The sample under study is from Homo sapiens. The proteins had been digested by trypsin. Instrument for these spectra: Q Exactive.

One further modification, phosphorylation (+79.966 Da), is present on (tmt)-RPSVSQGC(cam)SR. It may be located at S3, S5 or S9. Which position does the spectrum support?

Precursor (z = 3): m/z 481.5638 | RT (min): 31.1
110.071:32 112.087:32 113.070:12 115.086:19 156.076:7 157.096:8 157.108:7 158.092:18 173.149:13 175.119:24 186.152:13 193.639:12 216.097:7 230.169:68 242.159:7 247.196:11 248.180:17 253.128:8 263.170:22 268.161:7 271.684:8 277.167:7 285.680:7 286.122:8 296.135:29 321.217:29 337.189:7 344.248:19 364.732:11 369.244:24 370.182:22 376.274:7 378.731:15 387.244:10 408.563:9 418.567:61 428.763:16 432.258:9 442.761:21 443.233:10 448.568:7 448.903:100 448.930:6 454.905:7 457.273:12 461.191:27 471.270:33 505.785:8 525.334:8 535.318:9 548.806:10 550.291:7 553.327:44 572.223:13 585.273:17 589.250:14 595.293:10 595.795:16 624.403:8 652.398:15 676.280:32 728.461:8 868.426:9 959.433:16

b5^2 at 378.731, b6^2 at 442.761 and b7^2 at 471.270 can be explained by S9 but not by S5. Ion(s) b5^2 at 378.731, b6^2 at 442.761 and b7^2 at 471.270: match for S9, no match for S3. The peptide is (tmt)-RPSVSQGC(cam)S(ph)R, with the modification on S9.

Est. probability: 0.99
Peaks accounted for: 112.087 is R-NH3 immonium, 157.108 is y1-H2O, 158.092 is y1-NH3, 175.119 is y1, 193.639 is b1^2, 230.169 is whole tag, 277.167 is b3-NH3^2, 285.680 is b3^2, 378.731 is b5^2, 442.761 is b6^2, 448.903 is precursor-H3PO4^3, 461.191 is y4-H3PO4, 471.270 is b7^2, 553.327 is b3-NH3, 589.250 is y5-H3PO4, 652.398 is b4-NH3, 676.280 is y6-H3PO4, 959.433 is y9-H3PO4